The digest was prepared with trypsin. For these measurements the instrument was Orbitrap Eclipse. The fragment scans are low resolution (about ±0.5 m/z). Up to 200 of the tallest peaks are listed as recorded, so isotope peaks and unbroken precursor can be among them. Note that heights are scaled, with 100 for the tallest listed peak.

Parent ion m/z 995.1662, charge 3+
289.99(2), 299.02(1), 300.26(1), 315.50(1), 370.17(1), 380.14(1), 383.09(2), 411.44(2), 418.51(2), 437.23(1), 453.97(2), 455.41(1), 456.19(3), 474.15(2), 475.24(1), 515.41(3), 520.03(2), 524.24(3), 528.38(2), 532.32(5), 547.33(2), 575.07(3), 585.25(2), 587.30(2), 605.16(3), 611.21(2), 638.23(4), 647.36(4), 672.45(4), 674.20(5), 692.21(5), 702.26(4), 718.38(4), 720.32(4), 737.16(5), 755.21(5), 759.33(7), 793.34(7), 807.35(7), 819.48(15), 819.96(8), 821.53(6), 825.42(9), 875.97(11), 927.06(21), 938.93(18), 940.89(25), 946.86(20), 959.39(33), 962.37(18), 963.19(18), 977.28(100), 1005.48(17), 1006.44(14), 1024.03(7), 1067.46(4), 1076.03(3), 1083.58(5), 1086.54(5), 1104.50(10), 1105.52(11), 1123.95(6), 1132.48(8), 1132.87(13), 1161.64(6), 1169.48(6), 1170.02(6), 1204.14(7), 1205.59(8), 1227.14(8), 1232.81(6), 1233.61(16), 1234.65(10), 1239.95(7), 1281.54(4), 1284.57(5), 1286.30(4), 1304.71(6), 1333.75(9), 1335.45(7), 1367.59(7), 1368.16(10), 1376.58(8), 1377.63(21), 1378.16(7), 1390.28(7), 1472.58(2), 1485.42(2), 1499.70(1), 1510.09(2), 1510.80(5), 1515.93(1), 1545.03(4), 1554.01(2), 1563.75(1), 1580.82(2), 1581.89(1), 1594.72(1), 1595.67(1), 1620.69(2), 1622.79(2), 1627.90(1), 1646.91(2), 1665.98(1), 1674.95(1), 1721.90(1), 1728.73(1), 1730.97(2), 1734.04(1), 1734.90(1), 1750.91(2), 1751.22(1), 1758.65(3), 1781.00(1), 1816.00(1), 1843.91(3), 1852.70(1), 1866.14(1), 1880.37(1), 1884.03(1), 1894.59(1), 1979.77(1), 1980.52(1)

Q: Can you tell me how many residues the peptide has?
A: Its length is 28 residues.

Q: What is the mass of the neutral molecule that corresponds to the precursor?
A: Using (m/z − 1.00728) × 3, the mass is 2982.477 Da.

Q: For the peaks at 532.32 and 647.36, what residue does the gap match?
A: Between the peaks lies a gap of 115.04, matching aspartate (D), for which the residue mass is 115.03.

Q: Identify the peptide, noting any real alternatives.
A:
1. ELLQEVLLKNEEAAGIEVGDDADNSVGR: 0.99

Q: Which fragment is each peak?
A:
- 532.32: y5
- 647.36: y6
- 718.38: y7
- 819.48: b15++
- 825.42: b7
- 875.97: b16++
- 940.89: b17++
- 959.39: y19++
- 1005.48: y10
- 1006.44: y10 13C
- 1076.03: b20++
- 1086.54: y11-H2O
- 1104.50: y11
- 1233.61: y12
- 1234.65: y12 13C
- 1368.16: b26-H2O++ or b26-NH3++
- 1580.82: b14
- 1581.89: b14 13C
- 1750.91: b16

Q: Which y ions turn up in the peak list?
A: y5, y6, y7, y10, y11, y12 and y19.